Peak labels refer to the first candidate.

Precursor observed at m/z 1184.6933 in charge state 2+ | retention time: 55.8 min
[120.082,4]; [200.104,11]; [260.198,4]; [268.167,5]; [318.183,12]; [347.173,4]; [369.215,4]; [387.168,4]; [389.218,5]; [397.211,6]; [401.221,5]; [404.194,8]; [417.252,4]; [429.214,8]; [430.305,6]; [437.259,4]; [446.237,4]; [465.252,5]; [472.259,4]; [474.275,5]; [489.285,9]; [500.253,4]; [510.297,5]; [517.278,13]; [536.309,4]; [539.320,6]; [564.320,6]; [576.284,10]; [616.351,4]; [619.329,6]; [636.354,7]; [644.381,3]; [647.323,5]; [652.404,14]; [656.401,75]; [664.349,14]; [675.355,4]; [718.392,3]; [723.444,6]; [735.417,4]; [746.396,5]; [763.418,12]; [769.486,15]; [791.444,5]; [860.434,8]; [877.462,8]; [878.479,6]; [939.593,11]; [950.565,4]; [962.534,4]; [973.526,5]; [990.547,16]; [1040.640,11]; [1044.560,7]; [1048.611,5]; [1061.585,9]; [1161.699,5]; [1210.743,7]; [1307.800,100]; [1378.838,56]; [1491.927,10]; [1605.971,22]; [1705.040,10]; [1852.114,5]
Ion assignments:
- 260.198: y2+
- 430.305: y4+
- 656.401: y6+
- 769.486: y7+
- 939.593: y9+
- 1040.640: y10+
- 1210.743: y12+
- 1307.800: y13+
- 1378.838: y14+
- 1491.927: y15+
- 1605.971: y16+
- 1705.040: y17+
- 1852.114: y18+
- 200.104: b2+
- 347.173: b3+
- 404.194: b4+
- 517.278: b5+
- 664.349: b6+
- 763.418: b7+
- 877.462: b8+
- 990.547: b9+
- 1061.585: b10+
- 387.168: b4-NH3+
- 500.253: b5-NH3+
- 647.323: b6-NH3+
- 746.396: b7-NH3+
- 860.434: b8-NH3+
- 973.526: b9-NH3+
- 1044.560: b10-NH3+
- 489.285: a5+
- 636.354: a6+
- 268.167: int(PGL)
- 318.183: int(FGL)
- 369.215: int(PGLT)
- 397.211: int(LPEG)
- 417.252: int(GLFV)
- 465.252: int(FGLF)
- 474.275: int(LFVN)
- 510.297: int(PEGII)
- 539.320: int(PGLTGL)
- 120.082: imm F
Leading candidate: AQFGLFVNIAPGLTGLLPEGIIK, probability 0.99
PTMs: none; Precursor error: +6.5 ppm; Share of listed intensity explained: 81%; Bonds covered: 16 of 22; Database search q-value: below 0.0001; Species: Nitratidesulfovibrio vulgaris; Residues whose order the peaks leave open: A1-Q2, G12-L13, G15-L16, P18-E19, G20-I21, I22-K23

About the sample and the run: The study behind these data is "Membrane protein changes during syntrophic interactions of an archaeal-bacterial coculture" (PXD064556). Species listed for the study: Nitratidesulfovibrio vulgaris str. Hildenborough and Methanococcus maripaludis S2. Sample details: material: whole cells; medium: CCMA medium, anaerobic, 37 °C; time: stationary phase. The proteins had been digested by trypsin. Precursors were fragmented using HCD; instrument: Orbitrap Exploris 480.